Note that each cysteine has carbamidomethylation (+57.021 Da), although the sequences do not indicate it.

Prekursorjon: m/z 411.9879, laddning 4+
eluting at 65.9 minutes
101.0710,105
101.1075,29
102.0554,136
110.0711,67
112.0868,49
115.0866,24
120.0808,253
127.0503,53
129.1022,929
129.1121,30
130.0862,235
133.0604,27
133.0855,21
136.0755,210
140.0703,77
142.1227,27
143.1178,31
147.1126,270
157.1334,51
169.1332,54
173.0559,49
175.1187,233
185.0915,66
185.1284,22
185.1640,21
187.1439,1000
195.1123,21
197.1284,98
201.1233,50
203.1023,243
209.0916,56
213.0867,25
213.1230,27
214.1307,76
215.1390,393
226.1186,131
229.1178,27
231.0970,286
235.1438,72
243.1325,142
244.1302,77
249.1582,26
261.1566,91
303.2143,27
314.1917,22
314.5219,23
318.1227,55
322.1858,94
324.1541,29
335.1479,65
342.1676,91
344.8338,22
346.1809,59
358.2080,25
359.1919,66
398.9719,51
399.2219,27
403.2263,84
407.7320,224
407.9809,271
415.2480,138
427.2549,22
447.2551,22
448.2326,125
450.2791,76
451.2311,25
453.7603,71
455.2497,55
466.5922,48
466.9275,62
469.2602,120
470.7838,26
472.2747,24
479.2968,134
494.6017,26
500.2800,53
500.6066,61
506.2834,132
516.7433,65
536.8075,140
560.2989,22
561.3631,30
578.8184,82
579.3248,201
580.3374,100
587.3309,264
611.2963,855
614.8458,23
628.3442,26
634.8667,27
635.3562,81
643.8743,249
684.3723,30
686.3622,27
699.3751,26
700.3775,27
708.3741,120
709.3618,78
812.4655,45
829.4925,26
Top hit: KTEITDKLRGEINK, probability 0.99
Modified residues: none
Molecular formula: C70H125N21O24
Bonds covered: 9 of 13
Protein's organism: Homo sapiens
Neutral mass: 1643.922 Da
Fragment assignments:
147.1126: y1+
261.1566: y2+
560.2989: y5+
829.4925: y7+
415.2480: y7++
479.2968: y8++
536.8075: y9++
358.2080: y9+++
587.3309: y10++
643.8743: y11++
506.2834: y13+++
359.1919: b3+
472.2747: b4+
500.2800: b13+++
129.1022: y1-H2O+
130.0862: y1-NH3+
244.1302: y2-NH3+
699.3751: y6-NH3+
812.4655: y7-NH3+
470.7838: y8-NH3++
578.8184: y10-NH3++
634.8667: y11-H2O++
635.3562: y11-NH3++
213.1230: b2-NH3+
342.1676: b3-NH3+
455.2497: b4-NH3+
684.3723: b12-NH3++
101.1075: a1+
407.7320: precursor-NH3++++
102.0554: imm(E)
112.0868: imm(R-NH3)
129.1121: imm(R)
407.9809: precursor-NH3++++ isotope

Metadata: Sample: Homo sapiens. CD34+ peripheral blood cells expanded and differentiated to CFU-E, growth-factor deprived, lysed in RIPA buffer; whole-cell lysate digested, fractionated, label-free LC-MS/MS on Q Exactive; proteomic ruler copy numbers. Recorded for this sample: strain: primary erythroid progenitor (CFU-E) cells; material: whole cell lysate; clinical group: healthy donor; treatment: unstimulated, growth factor deprived; method: label-free LC-MS/MS, Q Exactive. Proteins were digested with trypsin. How were the ions fragmented? By HCD.